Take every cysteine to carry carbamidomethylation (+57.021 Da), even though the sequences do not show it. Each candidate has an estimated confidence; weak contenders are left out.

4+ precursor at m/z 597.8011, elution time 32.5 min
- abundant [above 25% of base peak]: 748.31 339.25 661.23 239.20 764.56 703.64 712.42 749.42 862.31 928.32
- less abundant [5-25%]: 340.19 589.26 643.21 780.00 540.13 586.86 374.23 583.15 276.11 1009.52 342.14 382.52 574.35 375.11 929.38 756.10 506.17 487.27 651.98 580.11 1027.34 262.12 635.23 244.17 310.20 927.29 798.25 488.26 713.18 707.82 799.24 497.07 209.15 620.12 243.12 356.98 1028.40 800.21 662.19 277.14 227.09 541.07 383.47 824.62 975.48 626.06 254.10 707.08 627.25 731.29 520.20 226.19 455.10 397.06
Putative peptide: THADDYKPEDLQNISSSIAKR (99%)
Modifications: none | Monoisotopic mass: 2387.1717 Da | Share of listed intensity explained: 38% | Bonds covered: 12 of 20 | Protein: Protein hit (hit, O07513) | Protein positions: 121-141 | Protein's organism: Bacillus subtilis | Neutral mass: 2387.175 Da | Residues whose order the peaks leave open: T1-H2, Y6-P8, E9-D10, L11-Q12, A19-R21
Fragment assignments: 239.20 -> b2; 310.20 -> b3; 374.23 -> y3; 487.27 -> y4; 540.13 -> b5; 541.07 -> b5+i; 574.35 -> y5; 586.86 -> b10(2+); 643.21 -> b11(2+) or y6-H2O; 661.23 -> y6; 662.19 -> y6+i; 731.29 -> y13(2+) or y7-NH3; 748.31 -> y7; 749.42 -> y7+i; 764.56 -> b13(2+); 928.32 -> b8; 929.38 -> b8+i; 975.48 -> y9

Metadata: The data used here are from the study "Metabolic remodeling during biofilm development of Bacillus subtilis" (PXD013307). Sampled organism(s): Bacillus subtilis subsp. subtilis NCIB 3610 = ATCC 6051 = DSM 10. The sample: strain: NCIB 3610; material: pellicle biofilm cells; time: 28 h. The enzyme used for digestion was trypsin. For these spectra the fragmentation method was HCD. The fragment scans are low resolution (about ±0.5 m/z).